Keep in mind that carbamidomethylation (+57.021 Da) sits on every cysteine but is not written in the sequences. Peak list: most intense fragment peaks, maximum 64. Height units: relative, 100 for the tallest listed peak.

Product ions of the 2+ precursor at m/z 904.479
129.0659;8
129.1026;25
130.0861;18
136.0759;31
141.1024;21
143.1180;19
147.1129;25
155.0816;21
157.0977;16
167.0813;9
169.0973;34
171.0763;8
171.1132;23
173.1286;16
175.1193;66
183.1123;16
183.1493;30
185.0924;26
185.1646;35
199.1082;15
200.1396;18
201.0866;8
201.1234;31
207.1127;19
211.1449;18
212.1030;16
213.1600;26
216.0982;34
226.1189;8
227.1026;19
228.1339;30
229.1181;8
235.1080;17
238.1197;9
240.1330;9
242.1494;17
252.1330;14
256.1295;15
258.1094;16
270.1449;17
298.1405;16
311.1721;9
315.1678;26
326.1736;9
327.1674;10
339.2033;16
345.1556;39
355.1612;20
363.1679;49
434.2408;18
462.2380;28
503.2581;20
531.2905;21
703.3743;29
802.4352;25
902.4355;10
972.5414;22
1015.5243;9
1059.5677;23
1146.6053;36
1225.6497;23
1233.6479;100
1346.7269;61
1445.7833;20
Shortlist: {"FSQVISSSGIVSLGVGDR": "near certain"}
Modified residues: none | Formula: C78H130N22O27 | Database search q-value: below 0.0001 | Protein's organism: Felis catus | Observed mass: 1806.943 Da | Stretches of unproven order: F1-S2, G9-I10, S12-L13, G14-D17
Ion assignments:
175.1193 y1
207.1127 a2
235.1080 b2
315.1678 internal SQV
345.1556 b3-H2O
363.1679 b3
434.2408 a4
462.2380 b4
503.2581 y5
703.3743 y7
802.4352 y8
972.5414 y10
1059.5677 y11
1146.6053 y12
1233.6479 y13
1346.7269 y14
1445.7833 y15

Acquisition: Taxon: Felis catus. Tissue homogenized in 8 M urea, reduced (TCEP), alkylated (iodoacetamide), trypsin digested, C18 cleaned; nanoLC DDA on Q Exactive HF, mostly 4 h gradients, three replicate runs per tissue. Conditions of this sample: material: brain tissue; health: healthy. Proteins were digested with trypsin. Instrument used: Q Exactive HF. Fragmentation used: HCD.